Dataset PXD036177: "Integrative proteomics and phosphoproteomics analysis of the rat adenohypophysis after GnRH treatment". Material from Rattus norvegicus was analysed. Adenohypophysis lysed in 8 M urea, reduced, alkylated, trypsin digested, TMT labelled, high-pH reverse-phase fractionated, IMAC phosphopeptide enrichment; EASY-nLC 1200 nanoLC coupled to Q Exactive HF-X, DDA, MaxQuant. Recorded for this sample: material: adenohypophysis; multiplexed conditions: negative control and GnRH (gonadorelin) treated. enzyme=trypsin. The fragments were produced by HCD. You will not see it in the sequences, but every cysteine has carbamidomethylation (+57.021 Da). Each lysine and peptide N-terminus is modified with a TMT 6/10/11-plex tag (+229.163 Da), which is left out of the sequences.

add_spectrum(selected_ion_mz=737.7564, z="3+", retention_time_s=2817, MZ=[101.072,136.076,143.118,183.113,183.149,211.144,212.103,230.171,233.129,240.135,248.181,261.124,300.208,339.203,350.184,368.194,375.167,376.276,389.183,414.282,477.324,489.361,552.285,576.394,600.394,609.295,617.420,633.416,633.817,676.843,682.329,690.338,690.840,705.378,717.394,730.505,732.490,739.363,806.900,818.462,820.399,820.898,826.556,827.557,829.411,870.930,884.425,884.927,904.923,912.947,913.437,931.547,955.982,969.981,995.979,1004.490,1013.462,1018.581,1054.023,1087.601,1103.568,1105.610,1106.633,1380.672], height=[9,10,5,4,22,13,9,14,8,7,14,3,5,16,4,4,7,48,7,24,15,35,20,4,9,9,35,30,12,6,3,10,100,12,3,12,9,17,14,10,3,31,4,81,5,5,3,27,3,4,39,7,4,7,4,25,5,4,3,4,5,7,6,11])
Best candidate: TPYNILSSPNYVGVTK
How sure: 99%
Mods: only the fixed ones
Elemental formula: C96[13C]8H165N21[15N]2O29
Monoisotopic mass: 2210.2353 Da
Error: +5.5 ppm
Bonds covered: 10 of 15
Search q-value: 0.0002
Measured neutral mass: 2210.247 Da
Order not fixed by the main ion series: T1-N4, P9-Y11
What each peak is: {"immonium Y": 136.076, "tag ion": 230.171, "y1": 376.276, "y2": 477.324, "y3": 576.394, "y4": 633.416, "b4": 705.378, "y5": 732.490, "b5": 818.462, "b6": 931.547, "b7": 1018.581, "b8-H2O": 1087.601, "b8": 1105.610, "y8": 1106.633}